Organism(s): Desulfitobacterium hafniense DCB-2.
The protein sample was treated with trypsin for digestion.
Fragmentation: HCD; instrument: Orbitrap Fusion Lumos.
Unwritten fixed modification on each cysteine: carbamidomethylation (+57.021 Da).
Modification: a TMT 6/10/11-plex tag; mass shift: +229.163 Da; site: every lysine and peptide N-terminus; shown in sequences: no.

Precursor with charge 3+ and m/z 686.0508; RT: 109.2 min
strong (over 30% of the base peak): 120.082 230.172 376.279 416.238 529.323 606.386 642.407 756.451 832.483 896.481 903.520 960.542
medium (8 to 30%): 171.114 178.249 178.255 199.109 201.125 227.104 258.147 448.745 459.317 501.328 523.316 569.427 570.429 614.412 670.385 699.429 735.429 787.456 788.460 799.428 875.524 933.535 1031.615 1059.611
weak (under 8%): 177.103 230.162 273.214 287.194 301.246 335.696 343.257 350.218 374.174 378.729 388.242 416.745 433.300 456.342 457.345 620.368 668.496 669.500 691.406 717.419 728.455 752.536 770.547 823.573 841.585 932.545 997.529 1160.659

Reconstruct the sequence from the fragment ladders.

The neutral mass of the precursor (m/z 686.0508, 3+) is 2055.131 Da.

y ladder, read from the C-terminal end, beginning with water plus a proton (19.018):
y1 376.279: +357.261 = K(+229.16)
y2 523.316: +147.037 = M(+15.99)
y3 670.385: +147.069 = F
y4 799.428: +129.043 = E
y5 896.481: +97.053 = P
y6 997.529: +101.048 = T
Step from the final y ion to the whole peptide (MH+): 1058.61 = a gap, left open

b-ion ladder, read starting at the N-terminus, from a single proton (1.007):
b1 287.194: +286.187 = G with the terminal +229.16
b2 416.238: +129.044 = E
b3 529.323: +113.085 = L/I
b4 642.407: +113.084 = L/I
b5 699.429: +57.022 = G
b6 756.451: +57.022 = G
b7 903.520: +147.069 = F
b8 960.542: +57.022 = G
b9 1059.611: +99.069 = V
b10 1160.659: +101.048 = T

The spectrum is assigned to GELLGGFGVTPEFM[Oxidation]K, calculated mass 2055.112 Da. Telling L from I takes more than these masses.

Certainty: very strong, 99%
Annotation: Imm-F = 120.082, int LG = 171.114, int TP = 199.109, int VT = 201.125, int PE = 227.104, intact tag = 230.172, int GVT = 258.147, b1 = 287.194, y3++ = 335.696, int PEF = 374.174, y1 = 376.279, a2 = 388.242, b2 = 416.238, y5-CH4SO++ = 416.745, y5++ = 448.745, y2-CH4SO = 459.317, a3 = 501.328, y2 = 523.316, b3 = 529.323, y3-CH4SO = 606.386, a4 = 614.412, b4 = 642.407, y3 = 670.385, b5 = 699.429, a6 = 728.455, y4-CH4SO = 735.429, b6 = 756.451, y4 = 799.428, y5-CH4SO = 832.483, a7 = 875.524, y5 = 896.481, b7 = 903.520, a8 = 932.545, y6-CH4SO = 933.535, b8 = 960.542, y6 = 997.529, a9 = 1031.615, b9 = 1059.611, b10 = 1160.659